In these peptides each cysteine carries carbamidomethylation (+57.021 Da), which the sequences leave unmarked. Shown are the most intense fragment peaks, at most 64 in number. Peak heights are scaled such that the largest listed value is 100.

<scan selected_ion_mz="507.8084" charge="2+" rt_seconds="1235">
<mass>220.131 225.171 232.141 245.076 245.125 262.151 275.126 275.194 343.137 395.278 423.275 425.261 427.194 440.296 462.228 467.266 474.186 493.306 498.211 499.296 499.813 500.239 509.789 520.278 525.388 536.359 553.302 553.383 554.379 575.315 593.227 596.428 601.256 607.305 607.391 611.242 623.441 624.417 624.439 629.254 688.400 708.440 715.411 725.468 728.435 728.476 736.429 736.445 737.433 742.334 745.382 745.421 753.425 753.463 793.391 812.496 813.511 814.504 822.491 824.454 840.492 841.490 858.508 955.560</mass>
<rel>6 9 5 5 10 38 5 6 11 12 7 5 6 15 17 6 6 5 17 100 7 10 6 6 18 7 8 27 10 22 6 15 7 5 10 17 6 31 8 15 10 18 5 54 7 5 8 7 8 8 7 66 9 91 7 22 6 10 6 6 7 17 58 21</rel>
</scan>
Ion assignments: 262.15 (y2 +SR), 462.23 (y4 +AE), 575.32 (y5 +I), 688.40 (y6 +L), 745.42 (y7 +G), 858.51 (y8 +L), 440.30 (b4), 553.38 (b5 +I), 624.42 (b6 +A), 753.46 (b7 +E), 840.49 (b8 +S), 245.13 (y2-NH3), 423.28 (b4-NH3), 536.36 (b5-NH3), 607.39 (b6-NH3), 736.43 (b7-NH3), 822.49 (b8-H2O), 525.39 (a5), 596.43 (a6), 725.47 (a7), 812.50 (a8), 499.30 (p-NH3(2+))
ID: RLGLIAESR - secure
Modified residues: none; Formula: C43H79N15O13; Mass error: +4.0 ppm; Matched intensity: 64%; Bonds covered: 8 of 8

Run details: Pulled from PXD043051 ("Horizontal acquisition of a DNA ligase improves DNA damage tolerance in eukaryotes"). Taxon: Adineta vaga. Experimental condition: material: whole animal soluble protein extract. Enzyme used for proteolysis: trypsin. Analysis was carried out on timsTOF Pro.